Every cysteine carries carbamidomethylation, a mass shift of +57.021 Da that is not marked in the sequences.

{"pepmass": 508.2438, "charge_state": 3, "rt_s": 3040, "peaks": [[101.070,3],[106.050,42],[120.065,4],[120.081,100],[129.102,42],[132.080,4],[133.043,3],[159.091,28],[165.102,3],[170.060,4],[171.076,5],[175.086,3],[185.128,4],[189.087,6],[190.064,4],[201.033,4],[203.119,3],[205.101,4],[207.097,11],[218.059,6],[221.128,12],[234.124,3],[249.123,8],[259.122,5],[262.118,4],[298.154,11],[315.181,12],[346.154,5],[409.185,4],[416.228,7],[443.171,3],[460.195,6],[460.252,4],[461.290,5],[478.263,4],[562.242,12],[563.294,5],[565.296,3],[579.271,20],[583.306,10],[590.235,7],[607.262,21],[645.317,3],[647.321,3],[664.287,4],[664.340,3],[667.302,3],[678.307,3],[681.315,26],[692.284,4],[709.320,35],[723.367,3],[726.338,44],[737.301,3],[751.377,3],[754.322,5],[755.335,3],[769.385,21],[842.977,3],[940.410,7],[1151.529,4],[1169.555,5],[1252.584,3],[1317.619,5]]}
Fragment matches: 106.05 = y1+, 120.08 = imm F, 133.04 = imm C(cam), 159.09 = imm W, 189.09 = y2-H2O+, 190.06 = a2+, 207.10 = y2+, 218.06 = b2+, 221.13 = int. TF-CO, 234.12 = int. NF-CO, 249.12 = int. TF, 262.12 = int. NF, 315.18 = int. WK, 346.15 = b3+, 409.19 = int. NFF, 416.23 = int. WKT, 443.17 = b4-NH3+, 460.20 = b4+, 478.26 = int. KTFT, 563.29 = int. FWKT, 565.30 = y5-H2O+, 579.27 = a5+, 583.31 = y5+, 590.24 = b5-NH3+, 607.26 = b5+, 737.30 = b6-NH3+, 751.38 = y6-H2O+, 769.39 = y6+, 940.41 = b7+, 1169.56 = b9+
Proposed peptide: GCKNFFWKTFTS
Assignment confidence: 0.99
Competing matches: none close
Calculated mass: 1521.7075 Da
Matched intensity: 58%
Backbone bonds with an ion: 9 of 11
Measured neutral mass: 1521.710 Da

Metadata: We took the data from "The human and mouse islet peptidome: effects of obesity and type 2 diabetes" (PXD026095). Species listed for the study: Homo sapiens and Mus musculus. There was no protease digestion in this experiment. Tandem mass spectra were obtained on Q Exactive.